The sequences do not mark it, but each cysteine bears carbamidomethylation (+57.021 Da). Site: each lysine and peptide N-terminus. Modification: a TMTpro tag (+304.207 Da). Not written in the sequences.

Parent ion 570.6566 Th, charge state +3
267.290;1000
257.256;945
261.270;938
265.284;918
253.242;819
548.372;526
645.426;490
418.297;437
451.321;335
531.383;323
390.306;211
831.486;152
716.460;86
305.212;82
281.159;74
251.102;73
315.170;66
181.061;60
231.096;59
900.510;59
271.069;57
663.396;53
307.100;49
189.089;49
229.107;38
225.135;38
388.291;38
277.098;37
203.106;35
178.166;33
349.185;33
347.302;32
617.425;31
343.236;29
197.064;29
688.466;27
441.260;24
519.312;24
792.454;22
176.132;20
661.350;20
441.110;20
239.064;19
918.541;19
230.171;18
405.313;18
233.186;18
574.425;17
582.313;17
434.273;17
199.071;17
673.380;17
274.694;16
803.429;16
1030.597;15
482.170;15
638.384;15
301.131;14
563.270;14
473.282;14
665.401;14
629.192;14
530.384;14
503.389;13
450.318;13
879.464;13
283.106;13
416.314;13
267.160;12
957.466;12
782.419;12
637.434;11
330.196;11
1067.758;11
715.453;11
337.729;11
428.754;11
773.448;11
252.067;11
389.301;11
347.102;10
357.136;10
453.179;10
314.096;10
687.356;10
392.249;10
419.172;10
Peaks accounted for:
- y2++, 274.69
- tag ion, 305.21
- a1, 390.31
- b1, 418.30
- y1, 451.32
- a2, 503.39
- b2, 531.38
- y2, 548.37
- a3, 617.43
- b3, 645.43
- y3, 663.40
- a4, 688.47
- b4, 716.46
- y4, 792.45
- b5, 831.49
- y5, 879.46
- b6-H2O, 900.51
Sequences that fit:
- IINADSEDPK, confident
Precursor mass error: -0.8 ppm | Explained intensity: 32% | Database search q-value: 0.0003 | Measured neutral mass: 1708.948 Da

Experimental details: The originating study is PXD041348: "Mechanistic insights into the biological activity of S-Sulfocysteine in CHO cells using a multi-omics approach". organism=Cricetulus griseus. Experimental condition: run type: fraction series; strain: CHO-K1 GS; material: cells; extract: tryptic peptides, high pH reversed-phase fraction; fraction: fraction 2. Proteins were subjected to digestion with trypsin. Data acquired on timsTOF Pro.